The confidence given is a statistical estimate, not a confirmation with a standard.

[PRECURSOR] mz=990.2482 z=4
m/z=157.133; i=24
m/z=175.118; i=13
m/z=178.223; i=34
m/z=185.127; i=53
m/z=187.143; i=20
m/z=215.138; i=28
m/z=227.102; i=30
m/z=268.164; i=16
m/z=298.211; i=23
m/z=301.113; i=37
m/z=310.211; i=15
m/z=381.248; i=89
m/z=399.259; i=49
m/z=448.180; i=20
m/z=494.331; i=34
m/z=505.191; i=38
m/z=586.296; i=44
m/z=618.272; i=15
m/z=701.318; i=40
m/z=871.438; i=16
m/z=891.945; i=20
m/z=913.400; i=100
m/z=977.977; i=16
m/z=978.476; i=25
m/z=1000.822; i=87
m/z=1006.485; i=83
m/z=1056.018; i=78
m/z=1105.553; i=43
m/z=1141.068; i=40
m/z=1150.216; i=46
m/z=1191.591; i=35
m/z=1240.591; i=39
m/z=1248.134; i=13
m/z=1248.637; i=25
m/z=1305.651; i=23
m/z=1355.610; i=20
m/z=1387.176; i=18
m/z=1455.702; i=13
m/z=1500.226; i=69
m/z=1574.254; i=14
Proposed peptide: ALLTIGDQFPEYDLTAVVGGDLSKVDAKQPDDYFTR - 99%
Monoisotopic mass: 3956.9684 Da
Mass error: -1.2 ppm
Bonds covered: 20 of 35
Organism: Mycolicibacterium smegmatis
Matched peaks: a(2) at 157.133; y(1) at 175.118; b(2) at 185.127; LT-CO internal at 187.143; LT internal at 215.138; PE internal at 227.102; b(3) at 298.211; GDQ internal at 301.113; b(4)-H2O at 381.248; b(4) at 399.259; GDQF internal at 448.180; b(5)-H2O at 494.331; PEYD internal at 505.191; y(4) at 586.296; PEYDL internal at 618.272; y(5) at 701.318; y(15)++ at 891.945; y(7) at 913.400; y(17)++ at 977.977; y(17)++ isotope at 978.476; y(18)++ at 1006.485; y(19)++ at 1056.018; y(20)++ at 1105.553; y(21)++ at 1141.068; y(22)++ at 1191.591; y(10) at 1240.591; y(23)++ at 1248.134; y(23)++ isotope at 1248.637; y(24)++ at 1305.651; y(11) at 1355.610; y(25)++ at 1387.176; y(27)++ at 1500.226

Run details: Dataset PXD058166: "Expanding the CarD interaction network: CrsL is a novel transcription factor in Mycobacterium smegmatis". The sample was prepared from Mycolicibacterium smegmatis. The sample: material: cells; genotype: ApeB-FLAG; treatment: anhydrotetracycline induction; dose: 10 ng/mL anhydrotetracycline; time: stationary phase (24 h); medium: Middlebrook 7H9 with 0.2% glycerol and 0.05% Tween 80; extract: anti-FLAG immunoprecipitation eluate. Proteins were digested with trypsin. The instrument was Orbitrap Fusion Lumos, and the fragmentation method was HCD.